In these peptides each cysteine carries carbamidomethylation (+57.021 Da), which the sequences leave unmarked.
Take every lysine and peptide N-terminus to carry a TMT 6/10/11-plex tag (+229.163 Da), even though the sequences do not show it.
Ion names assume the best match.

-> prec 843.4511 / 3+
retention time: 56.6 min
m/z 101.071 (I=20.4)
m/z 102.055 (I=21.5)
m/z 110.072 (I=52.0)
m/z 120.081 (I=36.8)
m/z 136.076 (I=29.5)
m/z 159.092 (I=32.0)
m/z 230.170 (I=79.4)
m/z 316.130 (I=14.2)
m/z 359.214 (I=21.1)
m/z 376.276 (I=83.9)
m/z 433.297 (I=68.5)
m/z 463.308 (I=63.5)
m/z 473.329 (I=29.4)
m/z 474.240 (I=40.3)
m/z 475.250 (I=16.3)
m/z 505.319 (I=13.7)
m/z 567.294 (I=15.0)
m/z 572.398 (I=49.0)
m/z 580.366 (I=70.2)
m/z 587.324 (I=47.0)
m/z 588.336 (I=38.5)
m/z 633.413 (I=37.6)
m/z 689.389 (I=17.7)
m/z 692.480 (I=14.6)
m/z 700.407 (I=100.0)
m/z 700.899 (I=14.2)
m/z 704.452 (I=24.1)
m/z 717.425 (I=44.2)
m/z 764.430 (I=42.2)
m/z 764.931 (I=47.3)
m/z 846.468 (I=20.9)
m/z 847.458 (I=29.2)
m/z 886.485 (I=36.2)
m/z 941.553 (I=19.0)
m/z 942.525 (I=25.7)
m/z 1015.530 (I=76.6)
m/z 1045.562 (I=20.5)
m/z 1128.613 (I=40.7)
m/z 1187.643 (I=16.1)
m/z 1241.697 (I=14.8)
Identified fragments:
| m/z | ion |
|---|---|
| 101.071 | Q immonium |
| 102.055 | E immonium |
| 110.072 | H immonium |
| 120.081 | F immonium |
| 159.092 | W immonium |
| 230.170 | intact tag |
| 316.130 | internal WE |
| 359.214 | b1 |
| 376.276 | y1 |
| 433.297 | y2 |
| 474.240 | b2 |
| 580.366 | y3 |
| 587.324 | b3 |
| 700.407 | b4 |
| 717.425 | y4 |
| 846.468 | y5 |
| 886.485 | b5 |
| 1015.530 | b6 |
| 1045.562 | y7 |
| 1128.613 | b7 |
| 1241.697 | b8 |
Sequences that fit:
1. EDLIWELLNQAQEHFGK (90%)
Elemental formula: C110[13C]8H180N26[15N]2O33; Monoisotopic mass: 2527.3477 Da; Mass error: -6.4 ppm; Explained intensity: 63%; Cleavages seen: 14 of 16; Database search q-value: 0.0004; Protein match: Serotransferrin (TF, P02787); Protein positions: 279-295; Species: Homo sapiens; Observed mass: 2527.331 Da

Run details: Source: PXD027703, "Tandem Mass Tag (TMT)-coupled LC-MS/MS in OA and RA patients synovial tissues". This sample is of Homo sapiens origin. The sample: run type: fraction series; material: synovial tissue; mixed groups: rheumatoid arthritis pools and osteoarthritis pools; extract: high pH reversed-phase peptide fraction. The proteins were cleaved with trypsin. Tandem mass spectra were obtained on Q Exactive by means of HCD fragmentation.